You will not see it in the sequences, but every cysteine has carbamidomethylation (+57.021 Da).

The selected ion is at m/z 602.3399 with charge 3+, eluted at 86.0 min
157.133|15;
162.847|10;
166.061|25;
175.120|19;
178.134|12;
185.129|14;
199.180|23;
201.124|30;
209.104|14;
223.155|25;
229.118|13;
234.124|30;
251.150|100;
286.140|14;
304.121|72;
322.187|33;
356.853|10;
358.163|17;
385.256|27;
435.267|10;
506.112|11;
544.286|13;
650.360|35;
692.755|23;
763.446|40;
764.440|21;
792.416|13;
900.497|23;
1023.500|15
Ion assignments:
y(1)	175.12
y(5)	650.36
y(6)	763.45
y(7)	900.50
b(2)	251.15
b(3)	322.19
b(4)	435.27
b(7)	792.42
a(2)	223.16
internal AI-CO	157.13
internal AI	185.13
internal DI-CO	201.12
internal HA	209.10
internal DI	229.12
internal LED	358.16
Putative IDs:
#1 LHAILEDIHINLFTR (0.99)
Error: -0.9 ppm; Protein: Bifunctional glutamate/proline--tRNA ligase (EPRS1, A0AAA9TMZ2); Protein positions: 1407-1421; Observed mass: 1803.998 Da; Order not shown by the fragments: L1-H2, L5-D7, N11-T14

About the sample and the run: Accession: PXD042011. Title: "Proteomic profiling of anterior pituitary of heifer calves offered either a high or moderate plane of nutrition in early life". The origin of the sample is Bos taurus. Sample conditions: material: anterior pituitary; time: 21 weeks of age. Digestion was done with trypsin. MS2 spectra: HCD, acquired on Q Exactive HF.